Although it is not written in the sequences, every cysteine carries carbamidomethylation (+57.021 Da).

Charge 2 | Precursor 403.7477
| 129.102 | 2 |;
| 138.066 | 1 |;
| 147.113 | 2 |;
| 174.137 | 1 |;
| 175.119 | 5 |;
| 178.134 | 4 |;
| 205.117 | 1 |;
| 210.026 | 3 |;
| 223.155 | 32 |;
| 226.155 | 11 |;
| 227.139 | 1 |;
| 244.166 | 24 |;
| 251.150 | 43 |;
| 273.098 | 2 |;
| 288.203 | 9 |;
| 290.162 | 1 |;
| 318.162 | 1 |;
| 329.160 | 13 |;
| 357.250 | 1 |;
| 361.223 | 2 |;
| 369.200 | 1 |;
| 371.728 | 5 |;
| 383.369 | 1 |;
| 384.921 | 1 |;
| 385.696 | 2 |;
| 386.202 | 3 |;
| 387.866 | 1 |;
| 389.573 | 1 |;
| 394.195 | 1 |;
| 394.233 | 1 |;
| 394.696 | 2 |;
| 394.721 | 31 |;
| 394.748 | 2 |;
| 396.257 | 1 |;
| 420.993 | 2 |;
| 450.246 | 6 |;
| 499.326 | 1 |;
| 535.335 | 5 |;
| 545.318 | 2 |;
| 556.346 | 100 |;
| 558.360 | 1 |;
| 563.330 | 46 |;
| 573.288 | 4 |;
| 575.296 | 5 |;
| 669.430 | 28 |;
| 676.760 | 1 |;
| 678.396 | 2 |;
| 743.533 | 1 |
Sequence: HIGAALPK (0.99)
Modifications: none | Molecular formula: C37H63N11O9 | Error: -0.2 ppm | Share of listed intensity explained: 73% | Bonds covered: 6 of 7 | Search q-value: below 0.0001 | Measured neutral mass: 805.481 Da | Order taken from the database: none
Marked peaks: 147.113 is y1, 244.166 is y2, 357.250 is y3, 499.326 is y5, 556.346 is y6, 669.430 is y7, 251.150 is b2, 450.246 is b5, 563.330 is b6, 129.102 is y1-H2O, 226.155 is y2-H2O, 227.139 is y2-NH3, 290.162 is b3-H2O, 545.318 is b6-H2O, 223.155 is a2, 535.335 is a6

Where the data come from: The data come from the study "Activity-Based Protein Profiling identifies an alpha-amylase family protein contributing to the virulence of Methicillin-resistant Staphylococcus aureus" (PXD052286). In terms of species, the sample is from Staphylococcus aureus. Sample conditions: strain: USA300 JE2; material: cells; medium: tryptic soy agar with 100 mM MgCl2; time: 24 h growth; extract: streptavidin enrichment of probe-labelled proteins. The protein sample was treated with trypsin for digestion. Spectra from LTQ Orbitrap, fragmentation method CID.